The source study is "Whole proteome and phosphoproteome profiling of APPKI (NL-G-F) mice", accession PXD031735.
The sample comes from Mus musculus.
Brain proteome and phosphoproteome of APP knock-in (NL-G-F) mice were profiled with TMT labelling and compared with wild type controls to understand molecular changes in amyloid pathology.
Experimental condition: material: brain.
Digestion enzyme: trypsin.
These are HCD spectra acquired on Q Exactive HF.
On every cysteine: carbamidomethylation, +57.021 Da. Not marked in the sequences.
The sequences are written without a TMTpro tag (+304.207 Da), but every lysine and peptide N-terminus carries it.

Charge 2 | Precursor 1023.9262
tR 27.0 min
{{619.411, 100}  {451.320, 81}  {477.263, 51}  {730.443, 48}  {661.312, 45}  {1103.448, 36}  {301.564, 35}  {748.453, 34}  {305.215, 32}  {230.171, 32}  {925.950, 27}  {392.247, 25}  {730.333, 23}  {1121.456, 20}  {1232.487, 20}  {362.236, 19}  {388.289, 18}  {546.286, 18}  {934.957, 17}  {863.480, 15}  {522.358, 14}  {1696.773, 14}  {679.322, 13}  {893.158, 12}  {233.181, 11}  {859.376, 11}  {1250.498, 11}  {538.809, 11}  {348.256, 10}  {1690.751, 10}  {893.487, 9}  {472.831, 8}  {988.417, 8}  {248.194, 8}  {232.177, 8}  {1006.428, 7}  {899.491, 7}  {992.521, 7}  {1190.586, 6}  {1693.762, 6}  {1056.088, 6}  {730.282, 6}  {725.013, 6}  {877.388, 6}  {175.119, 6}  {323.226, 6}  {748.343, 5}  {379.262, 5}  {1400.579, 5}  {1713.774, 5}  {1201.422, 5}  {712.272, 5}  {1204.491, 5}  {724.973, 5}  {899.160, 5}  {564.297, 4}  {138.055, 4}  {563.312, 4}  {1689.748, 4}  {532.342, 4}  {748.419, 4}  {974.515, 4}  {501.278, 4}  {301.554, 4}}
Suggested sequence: GDS[+79.9663]DS[+79.9663]EEDEPAK
Estimated confidence: 99%
Not ruled out: none in contention
Formula: C65[13C]14H127N15[15N]4O39P2 | Theoretical neutral mass: 2045.8365 Da | Protein: Papillary Renal Cell carcinoma (Translocation-associated) (Prcc, Q9EQC8) | Location: 155-166 | Precursor neutral mass: 2045.838 Da | Order taken from the database: S3-E6
Peaks accounted for: y1+ = 451.320, y2+ = 522.358, y3+ = 619.411, y4+ = 748.453, y5+ = 863.480, y6+ = 992.521, b1+ = 362.236, b2+ = 477.263, y4-H2O+ = 730.443, y6-H2O+ = 974.515, y8-H3PO4+ = 1190.586, b3-H3PO4+ = 546.286, b4-H3PO4+ = 661.312, b8-H3PO4+ = 1201.422, tag ion = 305.215